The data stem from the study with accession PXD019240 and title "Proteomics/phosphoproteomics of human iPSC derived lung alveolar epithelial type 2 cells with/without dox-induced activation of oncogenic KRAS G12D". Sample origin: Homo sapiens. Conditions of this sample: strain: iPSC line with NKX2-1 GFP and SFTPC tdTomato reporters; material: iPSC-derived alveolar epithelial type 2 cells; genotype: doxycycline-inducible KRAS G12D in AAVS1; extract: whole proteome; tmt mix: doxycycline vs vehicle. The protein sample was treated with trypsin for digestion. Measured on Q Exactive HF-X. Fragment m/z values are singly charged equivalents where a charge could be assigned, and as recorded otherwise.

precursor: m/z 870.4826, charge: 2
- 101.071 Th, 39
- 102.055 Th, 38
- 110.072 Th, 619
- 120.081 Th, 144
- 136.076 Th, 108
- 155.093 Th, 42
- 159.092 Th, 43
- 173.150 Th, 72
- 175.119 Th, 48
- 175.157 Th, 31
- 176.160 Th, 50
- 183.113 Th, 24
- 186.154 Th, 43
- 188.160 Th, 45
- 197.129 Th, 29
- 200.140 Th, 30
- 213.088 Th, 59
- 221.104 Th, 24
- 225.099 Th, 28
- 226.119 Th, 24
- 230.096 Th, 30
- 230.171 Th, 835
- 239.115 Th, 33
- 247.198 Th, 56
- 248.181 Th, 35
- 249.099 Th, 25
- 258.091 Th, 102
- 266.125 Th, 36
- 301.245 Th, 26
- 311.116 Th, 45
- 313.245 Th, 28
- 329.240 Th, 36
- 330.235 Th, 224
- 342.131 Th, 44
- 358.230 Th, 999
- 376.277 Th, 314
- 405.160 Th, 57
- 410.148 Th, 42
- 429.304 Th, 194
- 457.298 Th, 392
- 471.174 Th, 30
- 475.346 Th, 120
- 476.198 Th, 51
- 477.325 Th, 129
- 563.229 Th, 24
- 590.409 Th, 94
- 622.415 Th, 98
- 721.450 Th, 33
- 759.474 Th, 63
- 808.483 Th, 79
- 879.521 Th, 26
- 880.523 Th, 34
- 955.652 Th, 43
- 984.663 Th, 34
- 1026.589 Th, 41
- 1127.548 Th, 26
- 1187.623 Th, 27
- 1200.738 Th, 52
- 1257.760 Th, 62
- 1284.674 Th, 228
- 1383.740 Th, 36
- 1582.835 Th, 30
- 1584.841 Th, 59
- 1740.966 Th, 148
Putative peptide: [TMT6plex]-QVPC[Carbamidomethyl]FASMLTK[TMT6plex] (firm, 99%)
Chemical formula: C72[13C]8H132N16[15N]2O20S2; Monoisotopic mass: 1738.9516 Da; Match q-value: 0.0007; Organism: Homo sapiens
Matched peaks: 376.277 y1+; 477.325 y2+; 590.409 y3+; 721.450 y4+; 808.483 y5+; 879.521 y6+; 1026.589 y7+; 358.230 b1+; 457.298 b2+; 330.235 a1+; 429.304 a2+; 197.129 VP internal; 230.096 PC[Carbamidomethyl]-CO internal; 258.091 PC[Carbamidomethyl] internal; 405.160 PC[Carbamidomethyl]F internal; 476.198 PC[Carbamidomethyl]FA internal; 563.229 PC[Carbamidomethyl]FAS internal; 101.071 immonium Q; 120.081 immonium F; 230.171 cleaved tag